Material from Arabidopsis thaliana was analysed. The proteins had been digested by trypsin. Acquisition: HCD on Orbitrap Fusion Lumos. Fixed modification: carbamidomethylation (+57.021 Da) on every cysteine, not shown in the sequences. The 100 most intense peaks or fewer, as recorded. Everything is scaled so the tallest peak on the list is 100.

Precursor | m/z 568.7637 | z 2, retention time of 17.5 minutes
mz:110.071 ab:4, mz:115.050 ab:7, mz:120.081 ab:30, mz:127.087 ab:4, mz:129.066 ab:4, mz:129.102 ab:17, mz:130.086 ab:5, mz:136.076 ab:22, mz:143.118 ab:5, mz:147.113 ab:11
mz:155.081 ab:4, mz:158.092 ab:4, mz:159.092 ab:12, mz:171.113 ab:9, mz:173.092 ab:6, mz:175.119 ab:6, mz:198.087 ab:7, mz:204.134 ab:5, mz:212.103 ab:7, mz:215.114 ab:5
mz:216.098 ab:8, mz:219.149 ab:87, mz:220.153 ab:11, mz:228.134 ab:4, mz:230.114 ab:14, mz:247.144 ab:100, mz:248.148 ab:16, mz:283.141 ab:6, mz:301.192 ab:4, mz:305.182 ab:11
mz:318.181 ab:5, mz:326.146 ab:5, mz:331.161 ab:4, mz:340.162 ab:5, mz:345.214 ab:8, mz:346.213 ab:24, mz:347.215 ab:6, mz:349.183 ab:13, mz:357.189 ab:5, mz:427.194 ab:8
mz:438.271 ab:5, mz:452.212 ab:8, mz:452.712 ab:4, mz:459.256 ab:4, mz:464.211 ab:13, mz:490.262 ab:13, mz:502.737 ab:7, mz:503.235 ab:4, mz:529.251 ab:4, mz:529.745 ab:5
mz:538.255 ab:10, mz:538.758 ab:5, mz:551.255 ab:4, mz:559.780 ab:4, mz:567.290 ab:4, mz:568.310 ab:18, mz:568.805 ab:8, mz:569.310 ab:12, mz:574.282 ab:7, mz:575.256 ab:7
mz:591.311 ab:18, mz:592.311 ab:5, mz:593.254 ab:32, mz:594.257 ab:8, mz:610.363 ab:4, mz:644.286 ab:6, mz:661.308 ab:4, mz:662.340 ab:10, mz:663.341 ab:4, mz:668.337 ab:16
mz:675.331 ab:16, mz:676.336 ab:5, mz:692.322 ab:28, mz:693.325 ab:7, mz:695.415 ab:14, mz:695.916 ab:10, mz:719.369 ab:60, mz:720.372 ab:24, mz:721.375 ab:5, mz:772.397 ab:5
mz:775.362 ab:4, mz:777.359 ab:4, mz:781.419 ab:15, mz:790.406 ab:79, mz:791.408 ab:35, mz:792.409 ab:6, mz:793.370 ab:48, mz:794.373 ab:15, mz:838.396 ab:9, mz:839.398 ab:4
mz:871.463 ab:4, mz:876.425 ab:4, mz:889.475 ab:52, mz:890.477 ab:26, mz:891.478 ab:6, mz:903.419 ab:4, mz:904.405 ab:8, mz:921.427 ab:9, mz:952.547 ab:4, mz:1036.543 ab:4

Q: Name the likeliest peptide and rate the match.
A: (+43.01)-ATQTVEDSSR
Estimated confidence: 85%
Other possibilities: something else - 15%

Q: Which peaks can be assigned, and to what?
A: 115.050 = b1, 158.092 = y1-17, 175.119 = y1, 198.087 = b2-18, 216.098 = b2, 326.146 = b3-18, 331.161 = internal TQT, 349.183 = y3, 427.194 = b4-18, 452.212 = y8-18(2+), 452.712 = y8-18(2+)+i, 464.211 = y4, 502.737 = y9-18(2+), 503.235 = y9-18(2+)+i, 593.254 = y5, 594.257 = y5+i, 692.322 = y6, 693.325 = y6+i, 775.362 = y7-18, 793.370 = y7, 794.373 = y7+i, 903.419 = y8-18, 904.405 = y8-17, 921.427 = y8

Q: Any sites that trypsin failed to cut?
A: The peptide contains none.